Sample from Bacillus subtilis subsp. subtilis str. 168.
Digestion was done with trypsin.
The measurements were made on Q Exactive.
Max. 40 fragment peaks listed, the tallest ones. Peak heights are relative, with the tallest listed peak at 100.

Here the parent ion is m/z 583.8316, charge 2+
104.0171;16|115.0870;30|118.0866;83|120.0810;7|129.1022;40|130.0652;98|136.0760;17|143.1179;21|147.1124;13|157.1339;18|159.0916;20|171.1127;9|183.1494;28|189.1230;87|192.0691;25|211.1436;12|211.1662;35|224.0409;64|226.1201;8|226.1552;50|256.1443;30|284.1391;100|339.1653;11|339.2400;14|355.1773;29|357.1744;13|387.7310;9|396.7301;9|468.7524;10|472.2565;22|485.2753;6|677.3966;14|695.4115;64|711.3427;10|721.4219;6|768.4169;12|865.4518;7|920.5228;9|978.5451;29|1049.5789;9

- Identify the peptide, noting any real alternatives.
  LPKPTGTPWAV
Reliability: 0.99
Could also be: -

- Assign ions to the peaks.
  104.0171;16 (unassigned)|115.0870;30 (unassigned)|118.0866;83 (y1)|120.0810;7 (unassigned)|129.1022;40 (unassigned)|130.0652;98 (unassigned)|136.0760;17 (unassigned)|143.1179;21 (unassigned)|147.1124;13 (unassigned)|157.1339;18 (unassigned)|159.0916;20 (imm. W)|171.1127;9 (y2-H2O)|183.1494;28 (a2)|189.1230;87 (y2)|192.0691;25 (unassigned)|211.1436;12 (b2)|211.1662;35 (unassigned)|224.0409;64 (unassigned)|226.1201;8 (unassigned)|226.1552;50 (unassigned)|256.1443;30 (unassigned)|284.1391;100 (unassigned)|339.1653;11 (unassigned)|339.2400;14 (b3)|355.1773;29 (internal PWA)|357.1744;13 (unassigned)|387.7310;9 (b8-H2O++)|396.7301;9 (b8++)|468.7524;10 (unassigned)|472.2565;22 (y4)|485.2753;6 (unassigned)|677.3966;14 (b7-H2O)|695.4115;64 (b7)|711.3427;10 (unassigned)|721.4219;6 (unassigned)|768.4169;12 (unassigned)|865.4518;7 (unassigned)|920.5228;9 (unassigned)|978.5451;29 (b9)|1049.5789;9 (b10)

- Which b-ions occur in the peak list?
  b2, b3, b7, b8, b9 and b10.

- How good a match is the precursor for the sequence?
  The calculated m/z comes out at 583.8320, for an error of -0.8 ppm.

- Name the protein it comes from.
  Cell wall-binding protein YqgA (yqgA, P54484), residues 110 to 120.